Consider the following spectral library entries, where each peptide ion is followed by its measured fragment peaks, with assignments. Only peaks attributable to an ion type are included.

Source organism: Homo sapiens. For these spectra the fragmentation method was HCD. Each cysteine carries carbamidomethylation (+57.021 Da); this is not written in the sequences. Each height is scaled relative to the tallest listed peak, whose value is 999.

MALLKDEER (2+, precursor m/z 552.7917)
Mz: 157.134, height: 59, id: internal-AL-28
Mz: 175.090, height: 356, id: a2
Mz: 175.120, height: 78, id: y1
Mz: 185.129, height: 50, id: internal-AL
Mz: 203.086, height: 672, id: b2
Mz: 242.186, height: 61, id: internal-LK
Mz: 304.162, height: 212, id: y2
Mz: 316.170, height: 568, id: b3
Mz: 433.206, height: 110, id: y3
Mz: 451.751, height: 362, id: y7^2+
Mz: 487.272, height: 336, id: y8^2+
Mz: 548.233, height: 530, id: y4
Mz: 672.376, height: 75, id: b6
Mz: 676.327, height: 999, id: y5
Mz: 789.409, height: 731, id: y6
Mz: 902.497, height: 296, id: y7
Match probability: 99%

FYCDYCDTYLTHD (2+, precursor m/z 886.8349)
Mz: 110.072, height: 209, id: immonium H
Mz: 120.081, height: 601, id: immonium F
Mz: 133.043, height: 327, id: immonium C(cam)
Mz: 136.076, height: 900, id: immonium Y
Mz: 215.139, height: 28, id: internal-LT
Mz: 239.114, height: 75, id: internal-TH
Mz: 253.093, height: 33, id: y2-18
Mz: 271.104, height: 364, id: y2
Mz: 276.065, height: 232, id: internal-CD
Mz: 283.144, height: 999, id: a2
Mz: 296.106, height: 29, id: internal-YC-28
Mz: 311.138, height: 703, id: b2
Mz: 324.101, height: 79, id: internal-YC
Mz: 372.151, height: 245, id: y3
Mz: 439.129, height: 193, id: internal-YCD
Mz: 471.170, height: 107, id: b3
Mz: 485.235, height: 156, id: y4
Mz: 586.198, height: 109, id: b4
Mz: 648.298, height: 135, id: y5
Mz: 731.768, height: 75, id: y11^2+
Mz: 749.353, height: 103, id: y6
Mz: 864.371, height: 130, id: y7
Mz: 1024.402, height: 220, id: y8
Mz: 1187.467, height: 197, id: y9
Mz: 1302.487, height: 187, id: y10
Mz: 1462.524, height: 178, id: y11
Match probability: 99%

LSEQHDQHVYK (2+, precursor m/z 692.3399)
Mz: 110.072, height: 83, id: immonium H
Mz: 129.102, height: 293, id: y1-18
Mz: 130.086, height: 99, id: y1-17
Mz: 136.077, height: 77, id: immonium Y
Mz: 147.113, height: 247, id: y1
Mz: 217.082, height: 87, id: internal-SE
Mz: 237.135, height: 52, id: internal-HV
Mz: 292.165, height: 102, id: y2-18
Mz: 310.177, height: 999, id: y2
Mz: 381.155, height: 66, id: internal-QHD
Mz: 409.246, height: 288, id: y3
Mz: 518.751, height: 110, id: y8-18^2+
Mz: 519.249, height: 194, id: y8-17^2+
Mz: 527.760, height: 60, id: y8^2+
Mz: 546.305, height: 213, id: y4
Mz: 583.772, height: 116, id: y9-17^2+
Mz: 592.281, height: 75, id: y9^2+
Mz: 635.797, height: 908, id: y10^2+
Mz: 674.357, height: 222, id: y5
Mz: 683.830, height: 74, id: precursor-17^2+
Mz: 789.388, height: 302, id: y6
Mz: 926.454, height: 372, id: y7
Mz: 1037.488, height: 88, id: y8-17
Mz: 1054.518, height: 99, id: y8
Mz: 1270.577, height: 85, id: y10
Match probability: 99%

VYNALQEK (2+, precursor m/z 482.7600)
Mz: 129.104, height: 163, id: y1-18
Mz: 130.088, height: 34, id: y1-17
Mz: 136.078, height: 713, id: immonium Y
Mz: 147.115, height: 59, id: y1
Mz: 186.090, height: 26, id: internal-NA
Mz: 235.147, height: 639, id: a2
Mz: 242.152, height: 47, id: internal-LQ
Mz: 258.148, height: 32, id: y2-18
Mz: 263.142, height: 152, id: b2
Mz: 276.159, height: 43, id: y2
Mz: 278.115, height: 29, id: internal-YN
Mz: 299.174, height: 120, id: internal-NAL
Mz: 349.154, height: 32, id: internal-YNA
Mz: 386.208, height: 45, id: y3-18
Mz: 387.192, height: 115, id: y3-17
Mz: 404.218, height: 62, id: y3
Mz: 517.302, height: 108, id: y4
Mz: 588.345, height: 180, id: y5
Mz: 685.361, height: 142, id: y6-17
Mz: 702.388, height: 999, id: y6
Mz: 848.434, height: 52, id: y7-17
Mz: 865.452, height: 332, id: y7
Match probability: 99%

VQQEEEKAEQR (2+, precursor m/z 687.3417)
Mz: 175.119, height: 319, id: y1
Mz: 211.108, height: 409, id: b2-17
Mz: 228.135, height: 946, id: b2
Mz: 258.109, height: 76, id: internal-QE
Mz: 303.179, height: 999, id: y2
Mz: 356.193, height: 146, id: b3
Mz: 432.220, height: 115, id: y3
Mz: 485.232, height: 118, id: b4
Mz: 503.259, height: 317, id: y4
Mz: 564.768, height: 535, id: y9-18^2+
Mz: 565.264, height: 545, id: y9-17^2+
Mz: 573.778, height: 492, id: y9^2+
Mz: 614.277, height: 114, id: b5
Mz: 628.806, height: 496, id: y10-18^2+
Mz: 629.293, height: 723, id: y10-17^2+
Mz: 631.357, height: 524, id: y5
Mz: 637.804, height: 329, id: y10^2+
Mz: 678.343, height: 103, id: precursor-18^2+
Mz: 760.392, height: 347, id: y6
Mz: 889.447, height: 506, id: y7
Mz: 1018.483, height: 683, id: y8
Mz: 1071.493, height: 94, id: b9
Mz: 1128.529, height: 320, id: y9-18
Mz: 1129.522, height: 349, id: y9-17
Mz: 1146.542, height: 928, id: y9
Match probability: 99%